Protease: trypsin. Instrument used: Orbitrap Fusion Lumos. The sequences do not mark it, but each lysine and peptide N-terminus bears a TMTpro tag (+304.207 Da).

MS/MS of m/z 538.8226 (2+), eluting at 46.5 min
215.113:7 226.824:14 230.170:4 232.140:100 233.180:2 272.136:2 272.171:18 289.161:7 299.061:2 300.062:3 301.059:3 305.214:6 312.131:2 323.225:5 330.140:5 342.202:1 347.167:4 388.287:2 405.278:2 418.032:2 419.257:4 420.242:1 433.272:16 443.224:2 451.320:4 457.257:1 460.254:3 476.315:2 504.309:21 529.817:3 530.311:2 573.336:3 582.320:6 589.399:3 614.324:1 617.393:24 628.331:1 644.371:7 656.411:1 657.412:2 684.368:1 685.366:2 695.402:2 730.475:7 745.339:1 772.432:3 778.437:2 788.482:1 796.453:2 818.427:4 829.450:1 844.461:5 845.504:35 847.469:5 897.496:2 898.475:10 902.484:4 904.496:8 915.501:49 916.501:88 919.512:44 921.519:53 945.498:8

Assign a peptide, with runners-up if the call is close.
QALLDGR
ID confidence: very strong, 99%

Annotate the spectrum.
m/z 232.140: y2+
m/z 845.504: b5+
m/z 617.393: b3+
m/z 504.309: b2+
m/z 433.272: b1+
m/z 644.371: y6+
m/z 730.475: b4+
m/z 215.113: y2-NH3+
m/z 305.214: cleaved tag
m/z 330.140: y3-NH3+
m/z 347.167: y3+
m/z 589.399: a3+
m/z 460.254: y4+
m/z 529.817: p-H2O++
m/z 573.336: y5+
m/z 405.278: a1+
m/z 476.315: a2+
m/z 443.224: y4-NH3+
m/z 530.311: p-NH3++
m/z 342.202: internal LLD

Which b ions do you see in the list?
b1, b2, b3, b4 and b5.